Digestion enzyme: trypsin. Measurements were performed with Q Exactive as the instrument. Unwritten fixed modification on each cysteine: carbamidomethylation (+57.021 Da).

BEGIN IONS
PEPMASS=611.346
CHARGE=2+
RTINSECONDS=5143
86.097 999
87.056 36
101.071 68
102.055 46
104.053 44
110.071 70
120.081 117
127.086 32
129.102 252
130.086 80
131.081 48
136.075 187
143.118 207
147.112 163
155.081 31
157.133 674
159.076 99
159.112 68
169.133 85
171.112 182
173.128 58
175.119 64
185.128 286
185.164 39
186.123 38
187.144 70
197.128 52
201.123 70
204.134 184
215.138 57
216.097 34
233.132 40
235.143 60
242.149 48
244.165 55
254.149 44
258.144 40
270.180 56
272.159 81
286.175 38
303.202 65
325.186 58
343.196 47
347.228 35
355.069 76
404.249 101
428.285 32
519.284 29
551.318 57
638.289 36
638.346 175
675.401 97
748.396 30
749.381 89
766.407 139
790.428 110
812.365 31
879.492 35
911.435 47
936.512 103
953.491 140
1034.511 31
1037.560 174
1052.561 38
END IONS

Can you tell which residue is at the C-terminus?
Lysine, symbol K.

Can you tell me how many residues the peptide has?
Residues: 12.

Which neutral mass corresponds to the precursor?
1220.677 Da, calculated as (m/z − 1.00728) × 2.

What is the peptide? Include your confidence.
AITGLQSFTVGK, very high

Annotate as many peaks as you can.
86.097: immonium L/I, 157.133: a2, 185.128: b2, 129.102: y1-H2O, 143.118: int(GL-CO), 204.134: y2, 171.112: int(GL), 638.346: y6, 1037.560: y10, 147.112: y1, 766.407: y7, 120.081: immonium F, 936.512: y9, 404.249: y4, 159.076: int(TG), 749.381: y7-NH3, 272.159: int(ITG), 130.086: y1-NH3, 187.144: int(IT-CO), 201.123: int(TV), 101.071: immonium Q, 303.202: y3, 325.186: b4-H2O, 173.128: int(TV-CO), 215.138: int(IT), 551.318: y5, 197.128: int(IT-H2O), 242.149: int(LQ), 131.081: int(TG-CO), 343.196: b4, 254.149: int(ITG-H2O), 258.144: int(TVG), 186.123: y2-H2O, 286.175: b3, 879.492: y8, 216.097: int(QS), 748.396: y7-H2O, 519.284: y10^2

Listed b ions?
b2, b3 and b4.

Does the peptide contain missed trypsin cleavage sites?
No, none.